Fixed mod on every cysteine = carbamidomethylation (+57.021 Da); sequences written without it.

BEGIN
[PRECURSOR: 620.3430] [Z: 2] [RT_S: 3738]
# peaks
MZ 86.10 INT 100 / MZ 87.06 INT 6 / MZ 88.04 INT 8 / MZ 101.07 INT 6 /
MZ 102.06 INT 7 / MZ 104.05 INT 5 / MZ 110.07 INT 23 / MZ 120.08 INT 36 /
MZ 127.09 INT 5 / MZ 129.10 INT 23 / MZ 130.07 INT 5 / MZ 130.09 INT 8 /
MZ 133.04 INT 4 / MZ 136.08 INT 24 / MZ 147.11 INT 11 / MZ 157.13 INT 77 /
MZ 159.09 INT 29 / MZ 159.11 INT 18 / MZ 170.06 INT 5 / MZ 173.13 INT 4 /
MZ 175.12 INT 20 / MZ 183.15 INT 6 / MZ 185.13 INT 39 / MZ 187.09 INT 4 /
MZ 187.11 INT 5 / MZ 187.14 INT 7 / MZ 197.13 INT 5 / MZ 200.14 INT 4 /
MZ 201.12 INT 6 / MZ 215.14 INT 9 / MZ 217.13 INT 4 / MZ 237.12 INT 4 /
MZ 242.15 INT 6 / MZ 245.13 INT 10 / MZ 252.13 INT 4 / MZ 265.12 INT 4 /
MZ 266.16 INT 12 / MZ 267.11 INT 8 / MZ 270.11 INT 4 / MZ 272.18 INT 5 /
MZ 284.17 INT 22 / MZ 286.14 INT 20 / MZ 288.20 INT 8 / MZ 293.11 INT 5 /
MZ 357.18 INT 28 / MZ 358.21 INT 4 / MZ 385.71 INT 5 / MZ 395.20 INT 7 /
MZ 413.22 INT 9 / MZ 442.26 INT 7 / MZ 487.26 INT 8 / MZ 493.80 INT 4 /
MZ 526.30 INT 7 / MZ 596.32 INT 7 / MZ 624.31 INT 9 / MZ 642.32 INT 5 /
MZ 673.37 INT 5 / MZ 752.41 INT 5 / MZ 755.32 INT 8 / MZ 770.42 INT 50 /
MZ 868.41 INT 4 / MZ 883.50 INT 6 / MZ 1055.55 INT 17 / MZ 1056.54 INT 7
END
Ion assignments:
imm(L/I) 86.10
a2 157.13
y6 770.42
b2 185.13
imm(F) 120.08
b4 357.18
y1-H2O 129.10
imm(H) 110.07
y2 284.17
internal-LGD 286.14
y9 1055.55
y2-H2O 266.16
y1 147.11
internal-PF 245.13
internal-PFIEH 624.31
y3 413.22
imm(D) 88.04
y1-NH3 130.09
internal-PFIE 487.26
internal-EH 267.11
y3-H2O 395.20
imm(E) 102.06
y4 526.30
b3 242.15
y7 883.50
y6 2+ 385.71
y6-H2O 752.41
y5 673.37
internal-IPF 358.21
internal-PF-CO 217.13
Best hit: ALGDIPFIEHK
Certainty: 99%
Formula: C58H90N14O16
Theoretical neutral mass: 1238.6659 Da
Error: +4.5 ppm
Matched intensity: 70%
Cleavages seen: 9 of 10
Precursor neutral mass: 1238.671 Da
Order not fixed by the main ion series: A1-L2

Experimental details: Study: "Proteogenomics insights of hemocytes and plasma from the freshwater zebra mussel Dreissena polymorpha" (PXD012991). Sample species: Dreissena polymorpha. The enzyme used for digestion was trypsin. Data were collected on Q Exactive.